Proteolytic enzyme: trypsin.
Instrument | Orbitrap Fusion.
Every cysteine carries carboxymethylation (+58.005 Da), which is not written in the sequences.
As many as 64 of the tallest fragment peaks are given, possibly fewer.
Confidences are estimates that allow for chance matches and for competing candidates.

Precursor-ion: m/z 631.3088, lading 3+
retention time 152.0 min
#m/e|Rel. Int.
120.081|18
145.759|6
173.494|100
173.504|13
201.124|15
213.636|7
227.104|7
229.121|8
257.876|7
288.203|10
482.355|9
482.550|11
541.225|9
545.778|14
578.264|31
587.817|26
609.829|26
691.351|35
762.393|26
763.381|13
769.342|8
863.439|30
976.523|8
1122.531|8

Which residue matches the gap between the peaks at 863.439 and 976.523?
They sit 113.084 apart, and that matches leucine or isoleucine (L/I) (residue mass 113.084).

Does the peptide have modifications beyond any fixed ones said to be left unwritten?
None.

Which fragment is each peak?
Imm-F (120.081) | a2 (201.124) | internal PE (227.104) | b2 (229.121) | y2 (288.203) | y4 (578.264) | y5 (691.351) | y6 (762.393) | b7 (769.342) | y7 (863.439) | y8 (976.523)

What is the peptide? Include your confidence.
IDPENAEFLTALCELR
How sure: firm, 99%
Not ruled out: none

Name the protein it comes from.
Interferon-induced protein with tetratricopeptide repeats 5 (IFIT5, Q13325), residues 464 to 479.

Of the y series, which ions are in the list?
y2, y4, y5, y6, y7 and y8.

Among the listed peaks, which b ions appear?
b2 and b7.

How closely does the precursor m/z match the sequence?
The calculated m/z comes out at 631.3084, for an error of +0.7 ppm.